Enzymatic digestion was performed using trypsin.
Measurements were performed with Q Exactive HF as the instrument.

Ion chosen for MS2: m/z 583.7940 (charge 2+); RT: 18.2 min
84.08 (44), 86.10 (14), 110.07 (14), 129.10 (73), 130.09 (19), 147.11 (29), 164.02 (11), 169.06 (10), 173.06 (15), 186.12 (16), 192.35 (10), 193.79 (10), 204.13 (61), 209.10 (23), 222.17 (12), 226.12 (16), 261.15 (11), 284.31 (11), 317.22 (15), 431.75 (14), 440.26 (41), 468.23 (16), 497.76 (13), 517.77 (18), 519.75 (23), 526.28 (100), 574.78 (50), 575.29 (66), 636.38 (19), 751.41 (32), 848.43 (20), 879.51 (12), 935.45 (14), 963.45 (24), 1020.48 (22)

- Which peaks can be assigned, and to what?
  526.28 (y9 2+) | 129.10 (y1-H2O) | 575.29 (parent-NH3 2+) | 204.13 (y2) | 574.78 (parent-H2O 2+) | 84.08 (K-NH3 immonium) | 440.26 (y7 2+) | 751.41 (y6) | 147.11 (y1) | 963.45 (b8) | 1020.48 (b9) | 636.38 (y5) | 130.09 (y1-NH3) | 517.77 (y9-NH3 2+) | 186.12 (y2-H2O) | 317.22 (y3) | 173.06 (b2) | 935.45 (a8) | 86.10 (L/I immonium) | 431.75 (y7-NH3 2+) | 497.76 (y8 2+) | 879.51 (y7)

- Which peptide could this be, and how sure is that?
  #1 DGDKDRYLGK	0.99